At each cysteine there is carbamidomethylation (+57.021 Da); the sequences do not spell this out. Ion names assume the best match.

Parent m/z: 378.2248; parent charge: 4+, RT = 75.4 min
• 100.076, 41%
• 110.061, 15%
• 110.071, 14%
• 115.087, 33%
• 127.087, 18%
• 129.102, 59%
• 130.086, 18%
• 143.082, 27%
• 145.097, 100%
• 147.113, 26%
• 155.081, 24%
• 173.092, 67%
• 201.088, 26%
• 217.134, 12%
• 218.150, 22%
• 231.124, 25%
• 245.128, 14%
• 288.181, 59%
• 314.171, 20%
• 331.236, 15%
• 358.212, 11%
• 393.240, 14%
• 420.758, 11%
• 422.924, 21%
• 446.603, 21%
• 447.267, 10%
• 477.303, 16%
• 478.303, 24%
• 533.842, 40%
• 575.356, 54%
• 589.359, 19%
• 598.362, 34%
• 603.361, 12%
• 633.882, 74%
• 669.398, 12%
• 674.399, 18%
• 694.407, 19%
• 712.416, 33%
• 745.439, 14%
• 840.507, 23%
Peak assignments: {"147.113": "y1 +K", "218.150": "y2 +A", "331.236": "y3 +L", "478.303": "y4 +F", "575.356": "y5 +P", "288.181": "y5++", "712.416": "y6 +H", "840.507": "y7 +K", "420.758": "y7++", "477.303": "y8++ +L", "533.842": "y9++ +L", "598.362": "y10++ +E", "633.882": "y11++ +A", "422.924": "y11+++", "669.398": "y12++ +A", "446.603": "y12+++", "173.092": "b2 +AT", "129.102": "y1-H2O", "130.086": "y1-NH3", "589.359": "y10-H2O++", "155.081": "b2-H2O", "145.097": "a2", "115.087": "int AA-CO", "143.082": "int AA", "201.088": "int AE", "217.134": "int PF-CO", "245.128": "int PF", "314.171": "int AEL", "358.212": "int PFL", "110.071": "Imm-H"}
Sequences that fit:
- ATAAELLKHPFLAK (prob. 99%)
Mods: none; Chemical formula: C71H116N18O18; Theoretical neutral mass: 1508.8715 Da; Error: -0.9 ppm; Bond coverage: 12 of 13; Species: Homo sapiens; Precursor neutral mass: 1508.870 Da; Order taken from the database: A1-T2

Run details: The sample analysed here came from Homo sapiens. Digestion was done with trypsin. Precursor fragmentation: HCD.